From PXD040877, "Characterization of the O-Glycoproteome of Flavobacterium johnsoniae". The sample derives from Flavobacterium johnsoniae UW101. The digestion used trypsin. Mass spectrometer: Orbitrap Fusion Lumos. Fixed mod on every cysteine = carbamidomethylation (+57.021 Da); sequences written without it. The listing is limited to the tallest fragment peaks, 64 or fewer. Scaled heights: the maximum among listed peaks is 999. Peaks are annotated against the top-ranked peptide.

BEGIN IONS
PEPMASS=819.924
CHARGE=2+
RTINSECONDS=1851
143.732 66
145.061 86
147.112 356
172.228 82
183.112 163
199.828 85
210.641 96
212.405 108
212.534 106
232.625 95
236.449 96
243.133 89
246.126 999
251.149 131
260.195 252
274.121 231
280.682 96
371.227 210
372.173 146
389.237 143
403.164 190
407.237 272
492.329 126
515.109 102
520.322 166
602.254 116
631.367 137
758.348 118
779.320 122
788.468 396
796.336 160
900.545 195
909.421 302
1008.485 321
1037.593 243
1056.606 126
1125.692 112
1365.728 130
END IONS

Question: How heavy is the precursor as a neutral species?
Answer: Using (m/z − 1.00728) × 2, the mass is 1637.833 Da.

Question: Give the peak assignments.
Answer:
147.112  y1
243.133  int IE
246.126  a2
260.195  y2
274.121  b2
371.227  y3-H2O
372.173  int LEE
389.237  y3
403.164  b3
407.237  int HGIV
602.254  b5
631.367  y5
796.336  b7
909.421  b8
1008.485  b9
1037.593  y9
1365.728  y12

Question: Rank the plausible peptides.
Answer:
* CIEQAHGIVLEELK, 99%

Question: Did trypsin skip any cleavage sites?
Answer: It has none.

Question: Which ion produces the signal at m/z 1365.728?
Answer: For m/z 1365.728, the assignment is y12: the last 12 residues (EQAHGIVLEELK), charge 1+.

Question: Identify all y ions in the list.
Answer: y1, y2, y3, y5, y9 and y12.